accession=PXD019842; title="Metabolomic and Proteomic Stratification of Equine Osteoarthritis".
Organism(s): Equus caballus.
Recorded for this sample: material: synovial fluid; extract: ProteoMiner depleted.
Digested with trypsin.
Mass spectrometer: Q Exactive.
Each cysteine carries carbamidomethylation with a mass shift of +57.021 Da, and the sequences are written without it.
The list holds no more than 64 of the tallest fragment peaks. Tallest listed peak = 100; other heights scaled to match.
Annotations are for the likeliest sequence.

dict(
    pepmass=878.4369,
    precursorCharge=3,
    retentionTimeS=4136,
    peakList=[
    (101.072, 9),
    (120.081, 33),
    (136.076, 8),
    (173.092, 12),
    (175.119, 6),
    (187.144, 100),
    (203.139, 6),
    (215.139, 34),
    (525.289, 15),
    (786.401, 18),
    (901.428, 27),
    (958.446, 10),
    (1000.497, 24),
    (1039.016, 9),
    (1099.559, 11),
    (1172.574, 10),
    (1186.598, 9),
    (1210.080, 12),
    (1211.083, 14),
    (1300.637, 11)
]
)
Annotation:
101.07: immonium Q
120.08: immonium F
175.12: y1
187.14: a2
215.14: b2
525.29: y4
786.40: y6
901.43: y7
1000.50: y8
1099.56: y9
1172.57: b10
1186.60: y10
1210.08: y20^2
1300.64: b11
What it could be:
  TILDDLRTEDQFSVVDFNHNVR	good, 90%
Modified residues: none
Monoisotopic mass: 2632.2881 Da
Precursor mass error: +0.3 ppm
Matched intensity: 85%
Backbone bonds with an ion: 10 of 21
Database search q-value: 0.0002
Source protein: Inter-alpha-trypsin inhibitor heavy chain 2 (ITIH2, F7DAF6)
Measured neutral mass: 2632.289 Da
Order not shown by the fragments: T1-I2, L3-D10, F17-N18, H19-V21